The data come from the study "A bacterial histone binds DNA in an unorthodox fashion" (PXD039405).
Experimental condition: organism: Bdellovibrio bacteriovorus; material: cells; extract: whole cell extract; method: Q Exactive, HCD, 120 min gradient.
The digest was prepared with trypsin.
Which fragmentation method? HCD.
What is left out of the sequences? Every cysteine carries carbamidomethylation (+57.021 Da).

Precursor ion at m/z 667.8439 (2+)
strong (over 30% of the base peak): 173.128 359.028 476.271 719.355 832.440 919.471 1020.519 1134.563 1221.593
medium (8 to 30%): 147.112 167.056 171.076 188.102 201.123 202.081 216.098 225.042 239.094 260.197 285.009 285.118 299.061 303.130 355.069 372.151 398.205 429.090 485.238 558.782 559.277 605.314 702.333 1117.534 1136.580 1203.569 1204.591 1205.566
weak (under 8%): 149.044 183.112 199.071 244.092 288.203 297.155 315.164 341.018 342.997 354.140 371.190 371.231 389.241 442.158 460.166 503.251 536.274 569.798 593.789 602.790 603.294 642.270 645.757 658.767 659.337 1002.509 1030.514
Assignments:
147.112: y_1
260.197: y_2
389.241: y_3
476.271: y_4
605.314: y_5
719.355: y_6
832.440: y_7
919.471: y_8
1020.519: y_9
1134.563: y_10
1221.593: y_11
201.123: b_2
315.164: b_3
503.251: b_5
371.231: y_3-H2O
702.333: y_6-NH3
1002.509: y_9-H2O
1117.534: y_10-NH3
558.782: y_10-H2O(2+)
559.277: y_10-NH3(2+)
602.790: y_11-NH3(2+)
183.112: b_2-H2O
297.155: b_3-H2O
398.205: b_4-H2O
485.238: b_5-H2O
173.128: a_2
188.102: int(NT-CO)
202.081: int(SN)
216.098: int(NT)
244.092: int(NE)
285.118: int(SNT-H2O)
303.130: int(SNT)
460.166: int(NESE)
603.294: y_11-NH3(2+) iso1
Best hit: ISNTSLNESELK
Confidence: 99%
Monoisotopic mass: 1333.6725 Da
Error: +0.5 ppm
Intensity explained: 65%
Bond coverage: 11 of 11
From protein: Pyruvate dehydrogenase E1 component (B9G79_16325, A0A1Z3NC53)
Species: Bdellovibrio bacteriovorus
Neutral mass: 1333.673 Da
Residues whose order the peaks leave open: none